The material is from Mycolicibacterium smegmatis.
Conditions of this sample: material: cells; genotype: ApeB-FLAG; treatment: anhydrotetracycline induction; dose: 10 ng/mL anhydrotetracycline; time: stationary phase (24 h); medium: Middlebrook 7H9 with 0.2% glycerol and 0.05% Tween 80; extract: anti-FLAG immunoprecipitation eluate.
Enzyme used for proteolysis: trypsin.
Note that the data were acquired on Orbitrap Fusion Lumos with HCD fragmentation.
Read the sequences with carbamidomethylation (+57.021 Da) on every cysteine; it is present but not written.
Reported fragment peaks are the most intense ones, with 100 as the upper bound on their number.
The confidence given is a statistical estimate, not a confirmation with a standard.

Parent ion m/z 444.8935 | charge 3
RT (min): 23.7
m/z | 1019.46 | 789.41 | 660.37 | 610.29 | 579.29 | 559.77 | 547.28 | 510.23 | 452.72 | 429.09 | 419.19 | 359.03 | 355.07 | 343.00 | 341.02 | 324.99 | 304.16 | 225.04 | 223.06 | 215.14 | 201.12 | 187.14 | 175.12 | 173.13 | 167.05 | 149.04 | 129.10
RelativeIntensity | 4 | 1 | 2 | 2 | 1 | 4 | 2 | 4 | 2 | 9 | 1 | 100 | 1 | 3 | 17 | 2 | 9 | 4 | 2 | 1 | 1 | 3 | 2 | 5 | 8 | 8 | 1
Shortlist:
#1 ITVDDELKDER [99%]
Modified residues: none
Precursor mass error: +1.3 ppm
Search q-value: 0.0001
Measured neutral mass: 1331.659 Da
Residues the ladder does not order: none
Ion assignments: [(175.12, "y1"), (187.14, "a2"), (215.14, "b2"), (304.16, "y2"), (419.19, "y3"), (452.72, "y7^2"), (510.23, "y8^2"), (547.28, "y4"), (559.77, "y9^2"), (610.29, "y10^2"), (660.37, "y5"), (789.41, "y6"), (1019.46, "y8")]